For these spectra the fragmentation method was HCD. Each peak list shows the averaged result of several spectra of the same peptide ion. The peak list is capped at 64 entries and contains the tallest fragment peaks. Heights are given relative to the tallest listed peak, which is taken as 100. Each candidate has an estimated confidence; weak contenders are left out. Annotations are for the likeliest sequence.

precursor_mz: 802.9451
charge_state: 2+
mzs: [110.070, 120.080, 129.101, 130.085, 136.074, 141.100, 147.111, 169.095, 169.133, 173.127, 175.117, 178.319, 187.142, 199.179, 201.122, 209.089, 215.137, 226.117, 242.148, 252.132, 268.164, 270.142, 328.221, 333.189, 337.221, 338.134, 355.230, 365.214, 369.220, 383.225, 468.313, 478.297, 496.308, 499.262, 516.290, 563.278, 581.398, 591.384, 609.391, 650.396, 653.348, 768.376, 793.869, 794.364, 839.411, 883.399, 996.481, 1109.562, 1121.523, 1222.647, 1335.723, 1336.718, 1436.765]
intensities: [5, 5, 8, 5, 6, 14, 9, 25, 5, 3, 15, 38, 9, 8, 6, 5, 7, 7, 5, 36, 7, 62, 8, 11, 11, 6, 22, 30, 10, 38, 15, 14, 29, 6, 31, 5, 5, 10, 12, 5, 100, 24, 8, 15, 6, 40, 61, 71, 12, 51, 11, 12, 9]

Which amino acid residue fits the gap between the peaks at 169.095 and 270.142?
It works out to 101.047, which fits threonine (T) (residue mass 101.048).

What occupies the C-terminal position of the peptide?
The residue is arginine (R).

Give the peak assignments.
ion	m/z
y5	653.348
y9	1109.562
b3	270.142
y8	996.481
y10	1222.647
y7	883.399
b4	383.225
b3-H2O	252.132
y4	516.290
b4-H2O	365.214
b5	496.308
b2	169.095
y6	768.376
a4	355.230
a5	468.313
y1	175.117
a2	141.100
b5-H2O	478.297
b6	609.391
y11 isotope	1336.718
y11	1335.723
b6-H2O	591.384
y12	1436.765
int TI-CO	187.142
int TIL	328.221
int TI	215.137
y4-NH3	499.262
a6	581.398
a3	242.148
immonium H	110.070

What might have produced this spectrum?
PATILLIDDHPMLR
Certainty: 0.99

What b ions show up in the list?
b2, b3, b4, b5 and b6.

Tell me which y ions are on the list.
y1, y4, y5, y6, y7, y8, y9, y10, y11 and y12.

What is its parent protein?
Nitrate/nitrite response regulator protein NarL (narL, P0AF28), residues 6 to 19.

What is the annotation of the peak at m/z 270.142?
m/z 270.142 is due to b3, that is, the first 3 residues (PAT), charge 1+.